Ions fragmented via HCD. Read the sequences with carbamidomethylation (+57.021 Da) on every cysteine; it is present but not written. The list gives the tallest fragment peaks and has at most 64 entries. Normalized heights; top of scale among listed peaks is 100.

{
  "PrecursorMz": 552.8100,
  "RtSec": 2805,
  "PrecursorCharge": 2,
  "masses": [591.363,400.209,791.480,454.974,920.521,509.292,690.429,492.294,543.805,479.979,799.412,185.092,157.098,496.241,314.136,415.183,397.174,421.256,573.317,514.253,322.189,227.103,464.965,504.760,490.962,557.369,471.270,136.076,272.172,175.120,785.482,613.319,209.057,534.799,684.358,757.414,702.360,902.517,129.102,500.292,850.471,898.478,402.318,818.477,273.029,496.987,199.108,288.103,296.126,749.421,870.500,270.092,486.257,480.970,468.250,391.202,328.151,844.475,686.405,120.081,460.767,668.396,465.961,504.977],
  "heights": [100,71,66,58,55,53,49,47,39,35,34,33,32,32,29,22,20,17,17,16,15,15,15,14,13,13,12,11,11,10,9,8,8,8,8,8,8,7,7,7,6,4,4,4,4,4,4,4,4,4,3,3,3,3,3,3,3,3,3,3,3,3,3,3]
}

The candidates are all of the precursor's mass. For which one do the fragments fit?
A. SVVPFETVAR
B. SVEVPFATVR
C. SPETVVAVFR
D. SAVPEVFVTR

Option C. Matched b and y ions stand at 2 for A, 2 for B, 16 for C and 2 for D.

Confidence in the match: fairly high
Annotation: 591.363: y5+ | 791.480: y7+ | 920.521: y8+ | 509.292: y9++ | 690.429: y6+ | 492.294: y4+ | 543.805: parent-H2O++ | 185.092: b2+ | 157.098: a2+ | 496.241: b5-H2O+ | 314.136: b3+ | 415.183: b4+ | 397.174: b4-H2O+ | 421.256: y3+ | 514.253: b5+ | 322.189: y2+ | 227.103: int(PE) | 175.120: y1+ | 613.319: b6+ | 684.358: b7+ | 902.517: y8-H2O+ | 199.108: int(PE-CO) | 296.126: b3-H2O+ | 486.257: a5+ | 328.151: int(PET) | 120.081: immonium F | 460.767: y8++